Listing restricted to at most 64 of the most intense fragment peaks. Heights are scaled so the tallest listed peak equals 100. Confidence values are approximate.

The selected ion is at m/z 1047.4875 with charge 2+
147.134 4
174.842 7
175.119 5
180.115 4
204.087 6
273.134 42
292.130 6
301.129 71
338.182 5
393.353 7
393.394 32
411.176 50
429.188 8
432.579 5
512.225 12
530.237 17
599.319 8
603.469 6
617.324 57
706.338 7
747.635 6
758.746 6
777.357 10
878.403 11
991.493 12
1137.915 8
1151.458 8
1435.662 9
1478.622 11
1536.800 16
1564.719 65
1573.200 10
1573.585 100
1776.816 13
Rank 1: HYQTPFVDDLTC[Carbamidomethyl]PTGTNK
Reliability: highly likely
Modifications: carbamidomethylation on C12
Molecular formula: C91H136N24O31S
Calculated monoisotopic mass: 2092.9524 Da
Error: +3.8 ppm
Share of listed intensity explained: 59%
Cleavages seen: 7 of 17
Observed mass: 2092.960 Da
Labelled peaks:
147.134 4 ?
174.842 7 ?
175.119 5 ?
180.115 4 ?
204.087 6 ?
273.134 42 a2
292.130 6 int. YQ
301.129 71 b2
338.182 5 ?
393.353 7 ?
393.394 32 ?
411.176 50 b3-H2O
429.188 8 b3
432.579 5 ?
512.225 12 b4-H2O
530.237 17 b4
599.319 8 y6-H2O
603.469 6 ?
617.324 57 y6
706.338 7 ?
747.635 6 ?
758.746 6 ?
777.357 10 y7
878.403 11 y8
991.493 12 y9
1137.915 8 ?
1151.458 8 ?
1435.662 9 ?
1478.622 11 ?
1536.800 16 ?
1564.719 65 y14
1573.200 10 ?
1573.585 100 ?
1776.816 13 y16-NH3

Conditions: The sample material stems from Schistosoma mansoni. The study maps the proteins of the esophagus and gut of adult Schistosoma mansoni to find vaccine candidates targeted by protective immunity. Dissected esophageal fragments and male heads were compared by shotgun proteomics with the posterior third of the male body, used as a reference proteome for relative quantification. Digestion of the proteins employed trypsin.